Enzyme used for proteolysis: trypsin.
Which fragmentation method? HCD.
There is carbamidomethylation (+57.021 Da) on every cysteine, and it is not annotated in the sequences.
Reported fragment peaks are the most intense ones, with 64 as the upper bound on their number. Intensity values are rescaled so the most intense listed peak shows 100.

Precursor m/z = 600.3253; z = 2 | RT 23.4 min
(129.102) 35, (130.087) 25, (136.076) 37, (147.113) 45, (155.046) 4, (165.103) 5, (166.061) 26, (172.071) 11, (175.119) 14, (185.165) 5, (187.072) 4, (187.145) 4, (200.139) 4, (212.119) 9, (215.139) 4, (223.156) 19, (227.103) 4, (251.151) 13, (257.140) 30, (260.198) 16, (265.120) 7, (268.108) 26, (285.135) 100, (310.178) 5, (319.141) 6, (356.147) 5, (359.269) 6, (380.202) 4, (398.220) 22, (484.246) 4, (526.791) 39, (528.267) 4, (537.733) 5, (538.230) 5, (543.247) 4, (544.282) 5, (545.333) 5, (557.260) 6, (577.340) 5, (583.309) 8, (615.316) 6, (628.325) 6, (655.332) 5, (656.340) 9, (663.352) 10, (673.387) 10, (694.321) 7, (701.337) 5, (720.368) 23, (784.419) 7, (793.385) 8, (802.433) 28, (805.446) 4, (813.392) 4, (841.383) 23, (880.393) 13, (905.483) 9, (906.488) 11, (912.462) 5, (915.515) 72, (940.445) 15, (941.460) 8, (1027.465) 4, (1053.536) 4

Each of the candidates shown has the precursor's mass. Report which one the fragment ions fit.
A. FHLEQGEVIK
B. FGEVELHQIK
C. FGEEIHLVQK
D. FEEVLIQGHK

FHLEQGEVIK, choice A.

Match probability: 0.99
Identified fragments:
285.135	b2
915.515	y8
147.113	y1
526.791	y9++
129.102	y1-H2O
257.140	a2
802.433	y7
130.087	y1-NH3
841.383	b7
398.220	b3
223.156	int. HL-CO
260.198	y2
940.445	b8
251.151	int. HL
673.387	y6
784.419	y7-H2O
694.321	b6-H2O
359.269	y3
912.462	a8
545.333	y5
380.202	b3-H2O
187.072	int. GE
1053.536	b9
813.392	a7